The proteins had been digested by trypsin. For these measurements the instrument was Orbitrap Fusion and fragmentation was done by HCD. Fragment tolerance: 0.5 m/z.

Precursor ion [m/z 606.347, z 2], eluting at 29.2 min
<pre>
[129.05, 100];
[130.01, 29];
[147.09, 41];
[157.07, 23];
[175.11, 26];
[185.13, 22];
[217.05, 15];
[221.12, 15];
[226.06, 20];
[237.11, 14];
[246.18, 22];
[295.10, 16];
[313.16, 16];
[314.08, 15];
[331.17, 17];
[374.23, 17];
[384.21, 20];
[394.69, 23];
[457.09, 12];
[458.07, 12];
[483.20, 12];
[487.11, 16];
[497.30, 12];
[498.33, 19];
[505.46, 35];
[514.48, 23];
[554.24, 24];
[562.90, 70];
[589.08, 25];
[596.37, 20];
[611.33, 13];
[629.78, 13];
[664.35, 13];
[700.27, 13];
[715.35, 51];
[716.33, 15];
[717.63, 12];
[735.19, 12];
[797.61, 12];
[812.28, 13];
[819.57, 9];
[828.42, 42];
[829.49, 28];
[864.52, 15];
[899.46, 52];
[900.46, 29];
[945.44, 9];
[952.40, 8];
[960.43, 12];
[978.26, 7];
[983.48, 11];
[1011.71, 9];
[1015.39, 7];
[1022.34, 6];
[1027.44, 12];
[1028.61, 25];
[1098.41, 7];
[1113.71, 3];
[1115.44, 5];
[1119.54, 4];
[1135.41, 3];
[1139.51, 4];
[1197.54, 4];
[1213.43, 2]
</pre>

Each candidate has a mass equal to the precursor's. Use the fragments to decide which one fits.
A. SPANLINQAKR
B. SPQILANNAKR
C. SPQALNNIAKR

C fits best.

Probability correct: 99%
Labelled peaks: {"a2 or y1-H2O": 157.07, "y1": 175.11, "b2": 185.13, "b3-H2O": 295.10, "b3": 313.16, "y3": 374.23, "b4": 384.21, "y4": 487.11, "b5": 497.30, "y9^2": 514.48, "y10^2": 562.90, "b6": 611.33, "y6": 715.35, "y6+i": 716.33, "y7": 828.42, "y7+i": 829.49, "y8": 899.46, "y8+i": 900.46, "y9": 1027.44}